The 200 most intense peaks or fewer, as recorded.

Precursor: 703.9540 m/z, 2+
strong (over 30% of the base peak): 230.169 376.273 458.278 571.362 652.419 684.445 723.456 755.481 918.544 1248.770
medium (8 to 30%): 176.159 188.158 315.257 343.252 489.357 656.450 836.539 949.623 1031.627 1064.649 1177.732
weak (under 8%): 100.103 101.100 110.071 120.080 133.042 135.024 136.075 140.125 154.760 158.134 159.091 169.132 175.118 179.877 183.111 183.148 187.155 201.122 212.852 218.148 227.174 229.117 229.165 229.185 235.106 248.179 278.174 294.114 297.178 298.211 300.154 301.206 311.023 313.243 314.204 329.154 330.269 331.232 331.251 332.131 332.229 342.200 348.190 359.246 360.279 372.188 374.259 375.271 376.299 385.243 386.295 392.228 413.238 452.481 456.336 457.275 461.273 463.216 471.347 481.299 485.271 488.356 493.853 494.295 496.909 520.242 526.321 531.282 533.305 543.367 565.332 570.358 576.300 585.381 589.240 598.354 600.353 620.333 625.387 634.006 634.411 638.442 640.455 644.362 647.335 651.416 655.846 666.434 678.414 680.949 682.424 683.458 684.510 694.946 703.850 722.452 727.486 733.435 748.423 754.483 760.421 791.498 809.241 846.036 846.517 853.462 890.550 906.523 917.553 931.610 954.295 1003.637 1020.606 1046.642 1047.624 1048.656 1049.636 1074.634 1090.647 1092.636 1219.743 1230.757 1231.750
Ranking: {"(+229.16)-LDLIAYLK(+229.16)": "secure"}
Mods: a TMT 6/10/11-plex tag on the N-terminus and a TMT 6/10/11-plex tag on K8
Elemental formula: C62[13C]8H117N11[15N]2O16
Calculated mass: 1405.8950 Da
Error: -1.1 ppm
Share of listed intensity explained: 81%
Source protein: Cytochrome c domain-containing protein (NEMVEDRAFT_v1g164353, A7RZ03)
Organism: Nematostella vectensis
Peak assignments: 136.08 is immonium Y, 201.12 is internal-DL-CO, 227.17 is internal-LI, 229.12 is internal-DL, 230.17 is cleaved tag, 235.11 is internal-AY, 298.21 is internal-LIA, 315.26 is a1, 342.20 is internal-DLI, 343.25 is b1, 348.19 is internal-IAY, 359.25 is y1-NH3, 376.27 is y1, 413.24 is internal-DLIA, 458.28 is b2, 461.27 is internal-LIAY, 471.35 is y2-H2O, 489.36 is y2, 543.37 is a3, 571.36 is b3, 634.41 is y3-H2O, 652.42 is y3, 656.45 is a4, 666.43 is b4-H2O, 684.45 is b4, 694.95 is parent-H2O^2+, 723.46 is y4, 727.49 is a5, 755.48 is b5, 836.54 is y5, 890.55 is a6, 918.54 is b6, 949.62 is y6, 1003.64 is a7, 1031.63 is b7, 1046.64 is y7-H2O, 1047.62 is y7-NH3, 1064.65 is y7

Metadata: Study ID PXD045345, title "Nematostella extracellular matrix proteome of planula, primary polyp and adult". Source organism: Nematostella vectensis. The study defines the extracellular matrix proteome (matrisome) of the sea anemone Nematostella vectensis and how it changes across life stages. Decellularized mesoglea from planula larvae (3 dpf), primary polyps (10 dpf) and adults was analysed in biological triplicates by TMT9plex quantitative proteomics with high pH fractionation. The sample: material: decellularized mesoglea (extracellular matrix). The protein sample was treated with trypsin for digestion. Analysis was carried out on Q Exactive.